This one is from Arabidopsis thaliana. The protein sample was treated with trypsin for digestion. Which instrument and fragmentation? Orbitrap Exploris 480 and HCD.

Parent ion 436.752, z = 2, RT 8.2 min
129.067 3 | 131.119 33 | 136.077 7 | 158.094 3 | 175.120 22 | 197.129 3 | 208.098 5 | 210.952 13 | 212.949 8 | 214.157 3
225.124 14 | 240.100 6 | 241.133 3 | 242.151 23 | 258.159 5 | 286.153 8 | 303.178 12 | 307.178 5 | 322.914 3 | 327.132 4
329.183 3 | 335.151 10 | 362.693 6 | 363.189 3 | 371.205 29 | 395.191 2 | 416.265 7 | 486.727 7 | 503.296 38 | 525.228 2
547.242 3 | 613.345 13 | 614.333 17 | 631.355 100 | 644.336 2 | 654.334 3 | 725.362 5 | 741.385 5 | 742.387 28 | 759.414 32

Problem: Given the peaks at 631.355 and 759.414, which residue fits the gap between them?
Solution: The step is 128.059; glutamine (Q) has residue mass 128.059 and matches it.

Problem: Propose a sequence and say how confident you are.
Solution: IQQSLQR (confidence 99%)

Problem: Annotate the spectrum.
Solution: y1-NH3 = 158.09; y1 = 175.12; a2 = 214.16; b2-NH3 = 225.12; b2 = 242.15; y2-NH3 = 286.15; y2 = 303.18; y5-H2O(2+) = 307.18; int(QSL) = 329.18; y6-H2O(2+) = 371.21; y3 = 416.27; y4 = 503.30; y5-H2O = 613.35; y5-NH3 = 614.33; y5 = 631.36; y6-NH3 = 742.39; y6 = 759.41

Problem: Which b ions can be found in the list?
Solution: b2.

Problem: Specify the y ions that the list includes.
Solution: y1, y2, y3, y4, y5 and y6.